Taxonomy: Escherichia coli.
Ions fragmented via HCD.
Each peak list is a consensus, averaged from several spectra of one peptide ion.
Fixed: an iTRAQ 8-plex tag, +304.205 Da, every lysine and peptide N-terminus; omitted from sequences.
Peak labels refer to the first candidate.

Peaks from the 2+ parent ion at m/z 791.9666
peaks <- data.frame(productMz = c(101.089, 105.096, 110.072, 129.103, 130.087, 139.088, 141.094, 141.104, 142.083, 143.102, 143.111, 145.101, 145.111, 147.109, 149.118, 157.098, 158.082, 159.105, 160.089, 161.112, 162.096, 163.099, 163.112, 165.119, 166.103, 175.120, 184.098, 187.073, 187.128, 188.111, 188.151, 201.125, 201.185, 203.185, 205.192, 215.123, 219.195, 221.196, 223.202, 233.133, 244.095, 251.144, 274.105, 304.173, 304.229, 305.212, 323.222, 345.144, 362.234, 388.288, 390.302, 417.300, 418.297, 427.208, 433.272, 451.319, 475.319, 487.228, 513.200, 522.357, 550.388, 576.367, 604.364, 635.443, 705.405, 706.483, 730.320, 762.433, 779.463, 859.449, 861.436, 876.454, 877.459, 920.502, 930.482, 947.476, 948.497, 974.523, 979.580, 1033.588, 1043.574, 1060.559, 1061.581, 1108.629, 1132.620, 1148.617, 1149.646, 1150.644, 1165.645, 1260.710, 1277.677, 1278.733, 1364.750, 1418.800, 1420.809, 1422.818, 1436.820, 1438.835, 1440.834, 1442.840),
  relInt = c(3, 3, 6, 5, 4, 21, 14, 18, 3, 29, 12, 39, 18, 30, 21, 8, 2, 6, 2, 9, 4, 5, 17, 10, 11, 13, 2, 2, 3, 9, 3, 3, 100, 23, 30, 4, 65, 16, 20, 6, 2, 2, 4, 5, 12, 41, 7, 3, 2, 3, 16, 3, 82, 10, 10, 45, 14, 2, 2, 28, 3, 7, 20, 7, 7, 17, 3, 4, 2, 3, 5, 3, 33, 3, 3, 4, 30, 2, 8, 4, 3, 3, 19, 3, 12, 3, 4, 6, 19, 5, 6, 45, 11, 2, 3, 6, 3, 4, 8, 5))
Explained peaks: 451.319 [y1 +K], 522.357 [y2 +A], 635.443 [y3 +I], 706.483 [y4 +A], 979.580 [y7 +TGD], 1108.629 [y8 +E], 1165.645 [y9 +G], 418.297 [b1 +L], 475.319 [b2 +G], 604.364 [b3 +E], 705.405 [b4 +T], 762.433 [b5 +G], 877.459 [b6 +D], 948.497 [b7 +A], 1061.581 [b8 +I], 1132.620 [b9 +A], 1148.617 [y9-NH3], 859.449 [b6-H2O], 930.482 [b7-H2O], 1043.574 [b8-H2O], 390.302 [a1], 576.367 [a3], 920.502 [a7], 1033.588 [a8], 244.095 [int. GDA], 274.105 [int. TGD], 345.144 [int. GETG], 305.212 [intact tag]
Peptide candidates:
1) LGETGDAIAK	99%
Share of listed intensity explained: 36% | Cleavages seen: 9 of 9 | Source protein: Uncharacterized protein YqjD (yqjD, P64581) | Position in protein: 54-63 | Protein's organism: Escherichia coli | Residues whose order the peaks leave open: none